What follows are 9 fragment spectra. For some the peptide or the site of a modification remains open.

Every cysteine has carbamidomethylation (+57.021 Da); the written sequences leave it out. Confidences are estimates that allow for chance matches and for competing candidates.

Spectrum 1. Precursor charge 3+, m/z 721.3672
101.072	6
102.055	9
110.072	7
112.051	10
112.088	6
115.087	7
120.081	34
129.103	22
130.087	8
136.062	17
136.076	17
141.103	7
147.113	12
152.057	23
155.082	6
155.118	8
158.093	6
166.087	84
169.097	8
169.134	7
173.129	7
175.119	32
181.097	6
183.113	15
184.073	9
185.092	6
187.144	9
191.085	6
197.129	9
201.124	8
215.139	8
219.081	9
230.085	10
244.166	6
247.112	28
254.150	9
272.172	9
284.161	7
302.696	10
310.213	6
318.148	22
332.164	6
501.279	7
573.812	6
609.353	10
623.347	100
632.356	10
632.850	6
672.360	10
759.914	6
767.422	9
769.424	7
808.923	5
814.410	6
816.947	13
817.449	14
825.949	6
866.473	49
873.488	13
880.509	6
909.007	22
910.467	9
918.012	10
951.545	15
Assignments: 175.119 -> y1 +R | 623.347 -> b11^2 | 158.093 -> y1-NH3 | 155.082 -> b2-H2O | 873.488 -> b15-H2O^2 | 101.072 -> Imm-Q | 110.072 -> Imm-H | 112.088 -> Imm-R-NH3 | 120.081 -> Imm-F
Likeliest peptide: TAFDLDLLISRQPRHGS(ph)R - unlikely; or T(ph)AFDLDLLISRQPRHGSR - unlikely; or TAFDLDLLIS(ph)RQPRHGSR - unlikely
These differ only in where the modification sits.

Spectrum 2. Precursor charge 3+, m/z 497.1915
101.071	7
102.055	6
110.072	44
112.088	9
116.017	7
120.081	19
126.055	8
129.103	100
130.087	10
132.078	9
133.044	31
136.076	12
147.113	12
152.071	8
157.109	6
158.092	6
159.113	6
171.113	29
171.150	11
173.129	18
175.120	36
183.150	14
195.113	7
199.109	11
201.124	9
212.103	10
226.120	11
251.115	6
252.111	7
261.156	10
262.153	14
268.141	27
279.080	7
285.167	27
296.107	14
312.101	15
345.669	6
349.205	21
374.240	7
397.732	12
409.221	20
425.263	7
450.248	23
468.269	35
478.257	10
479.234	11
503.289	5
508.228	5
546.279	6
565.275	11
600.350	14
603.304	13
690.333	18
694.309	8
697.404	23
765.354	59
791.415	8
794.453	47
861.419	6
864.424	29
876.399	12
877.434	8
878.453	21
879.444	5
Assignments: none
Likeliest peptide: none found

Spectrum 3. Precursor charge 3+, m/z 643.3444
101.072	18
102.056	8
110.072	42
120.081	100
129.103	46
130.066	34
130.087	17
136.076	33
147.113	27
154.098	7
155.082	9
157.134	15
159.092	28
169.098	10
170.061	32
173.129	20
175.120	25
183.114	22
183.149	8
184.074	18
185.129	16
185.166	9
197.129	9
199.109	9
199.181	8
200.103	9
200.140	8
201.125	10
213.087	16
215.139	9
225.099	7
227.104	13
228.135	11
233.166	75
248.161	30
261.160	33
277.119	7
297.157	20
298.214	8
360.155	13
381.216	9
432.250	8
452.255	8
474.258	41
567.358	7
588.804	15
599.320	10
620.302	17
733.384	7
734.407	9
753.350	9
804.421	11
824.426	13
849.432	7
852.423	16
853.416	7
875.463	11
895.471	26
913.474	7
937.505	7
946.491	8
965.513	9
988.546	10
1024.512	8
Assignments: 147.113 -> y1 +K | 248.161 -> y2 +T | 474.258 -> y4 +PE | 734.407 -> y6 +FL | 849.432 -> y7 +D | 946.491 -> y8 +P | 200.103 -> b2 +QA | 129.103 -> y1-H2O | 130.087 -> y1-NH3 | 753.350 -> b7-NH3 | 852.423 -> b8-NH3 | 965.513 -> b9-NH3 | 588.804 -> b11-H2O^2 | 101.072 -> a1 | 360.155 -> internal-PDF | 102.056 -> Imm-E | 120.081 -> Imm-F
Likeliest peptide: QAEIDRGVLPDFLPETK - probable
Backbone bonds with an ion: 7 of 16 | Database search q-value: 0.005 | Protein match: Malate synthase, glyoxysomal (acu-9, P28345) | Location: 55-71 | Taxon: Neurospora crassa

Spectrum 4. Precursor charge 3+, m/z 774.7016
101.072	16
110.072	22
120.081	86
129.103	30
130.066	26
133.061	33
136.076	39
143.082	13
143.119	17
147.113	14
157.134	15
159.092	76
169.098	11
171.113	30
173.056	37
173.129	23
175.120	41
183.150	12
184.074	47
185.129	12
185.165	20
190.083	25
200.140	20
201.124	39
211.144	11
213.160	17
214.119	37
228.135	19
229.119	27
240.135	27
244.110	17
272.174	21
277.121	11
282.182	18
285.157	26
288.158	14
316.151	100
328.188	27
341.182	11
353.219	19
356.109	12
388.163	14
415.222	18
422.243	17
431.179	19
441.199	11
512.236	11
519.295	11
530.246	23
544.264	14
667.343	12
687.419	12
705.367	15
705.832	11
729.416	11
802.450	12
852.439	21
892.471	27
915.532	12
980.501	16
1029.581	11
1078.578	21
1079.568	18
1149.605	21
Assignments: none
Likeliest peptide: unassigned

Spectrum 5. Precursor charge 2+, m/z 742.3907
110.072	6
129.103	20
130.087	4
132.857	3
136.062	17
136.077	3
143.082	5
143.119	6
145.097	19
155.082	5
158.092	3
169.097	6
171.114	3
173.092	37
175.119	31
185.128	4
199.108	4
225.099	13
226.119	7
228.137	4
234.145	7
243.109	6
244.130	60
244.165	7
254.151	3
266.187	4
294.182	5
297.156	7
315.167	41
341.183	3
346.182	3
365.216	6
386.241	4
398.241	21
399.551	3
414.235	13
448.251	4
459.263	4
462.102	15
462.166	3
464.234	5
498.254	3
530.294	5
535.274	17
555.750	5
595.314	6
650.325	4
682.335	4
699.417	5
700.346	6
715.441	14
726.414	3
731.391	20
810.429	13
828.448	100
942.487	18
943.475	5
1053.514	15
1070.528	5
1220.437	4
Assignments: none
Likeliest peptide: not identified

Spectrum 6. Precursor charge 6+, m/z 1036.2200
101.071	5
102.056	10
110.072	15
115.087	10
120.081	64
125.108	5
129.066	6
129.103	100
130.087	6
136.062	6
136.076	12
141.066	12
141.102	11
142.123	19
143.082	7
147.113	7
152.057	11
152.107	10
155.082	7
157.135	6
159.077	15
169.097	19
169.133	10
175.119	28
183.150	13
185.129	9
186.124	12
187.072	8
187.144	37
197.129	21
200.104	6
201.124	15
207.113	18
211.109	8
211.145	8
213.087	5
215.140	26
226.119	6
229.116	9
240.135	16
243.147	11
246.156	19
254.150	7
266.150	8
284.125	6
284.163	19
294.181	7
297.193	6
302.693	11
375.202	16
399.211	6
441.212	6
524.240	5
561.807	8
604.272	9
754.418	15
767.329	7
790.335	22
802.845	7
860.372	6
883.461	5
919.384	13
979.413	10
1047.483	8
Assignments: none
Likeliest peptide: unassigned

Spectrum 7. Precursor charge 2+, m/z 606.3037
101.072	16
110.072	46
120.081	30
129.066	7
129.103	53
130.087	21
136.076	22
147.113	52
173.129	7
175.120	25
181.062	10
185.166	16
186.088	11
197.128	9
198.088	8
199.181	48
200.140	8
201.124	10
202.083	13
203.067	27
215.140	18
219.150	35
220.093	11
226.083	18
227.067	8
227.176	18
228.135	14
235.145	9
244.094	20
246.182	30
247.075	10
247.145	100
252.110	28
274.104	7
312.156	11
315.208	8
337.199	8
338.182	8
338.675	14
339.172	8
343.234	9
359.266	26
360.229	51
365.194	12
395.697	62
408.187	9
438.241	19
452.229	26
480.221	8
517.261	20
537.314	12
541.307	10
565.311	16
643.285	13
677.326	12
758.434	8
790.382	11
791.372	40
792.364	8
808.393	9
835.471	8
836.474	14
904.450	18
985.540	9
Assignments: 220.093 -> y2 +NS | 244.094 -> b2 +QD | 808.393 -> b7 | 202.083 -> y2-H2O | 203.067 -> y2-NH3 | 274.104 -> y3-NH3 | 226.083 -> b2-H2O | 227.067 -> b2-NH3 | 339.172 -> b3-H2O | 677.326 -> b6-NH3 | 338.675 -> b6-H2O^2 | 790.382 -> b7-H2O | 791.372 -> b7-NH3 | 395.697 -> b7-H2O^2 | 904.450 -> b8-NH3 | 452.229 -> b8-H2O^2 | 101.072 -> a1 | 338.182 -> internal-SIH | 365.194 -> internal-IHN | 110.072 -> Imm-H
Likeliest peptide: QDISIHNIANS - likely

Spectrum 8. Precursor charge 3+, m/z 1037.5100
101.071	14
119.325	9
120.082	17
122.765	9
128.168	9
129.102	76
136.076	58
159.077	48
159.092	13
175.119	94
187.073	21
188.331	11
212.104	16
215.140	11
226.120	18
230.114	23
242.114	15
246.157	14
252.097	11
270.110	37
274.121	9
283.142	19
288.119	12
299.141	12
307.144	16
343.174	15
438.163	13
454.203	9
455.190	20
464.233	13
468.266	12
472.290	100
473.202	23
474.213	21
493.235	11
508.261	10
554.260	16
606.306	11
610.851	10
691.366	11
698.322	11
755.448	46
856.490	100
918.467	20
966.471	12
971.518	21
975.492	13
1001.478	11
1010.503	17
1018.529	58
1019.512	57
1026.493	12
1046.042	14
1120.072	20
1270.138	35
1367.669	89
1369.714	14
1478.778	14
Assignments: none
Likeliest peptide: no reliable match

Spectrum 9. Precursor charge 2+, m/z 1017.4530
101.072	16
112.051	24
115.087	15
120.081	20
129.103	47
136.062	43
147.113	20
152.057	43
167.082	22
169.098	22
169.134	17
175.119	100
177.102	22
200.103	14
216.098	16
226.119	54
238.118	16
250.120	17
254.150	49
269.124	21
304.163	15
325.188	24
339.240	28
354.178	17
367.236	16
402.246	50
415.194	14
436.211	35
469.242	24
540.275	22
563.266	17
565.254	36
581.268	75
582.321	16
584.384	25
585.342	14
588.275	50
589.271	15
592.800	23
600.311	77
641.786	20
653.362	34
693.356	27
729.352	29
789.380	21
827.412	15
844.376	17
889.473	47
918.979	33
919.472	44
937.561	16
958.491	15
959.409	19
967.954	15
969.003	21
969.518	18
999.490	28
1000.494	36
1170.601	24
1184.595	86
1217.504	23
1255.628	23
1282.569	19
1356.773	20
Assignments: none
Likeliest peptide: unknown

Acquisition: The sample analysed here came from Neurospora crassa. Enzyme used for proteolysis: trypsin. The instrument used was Q Exactive.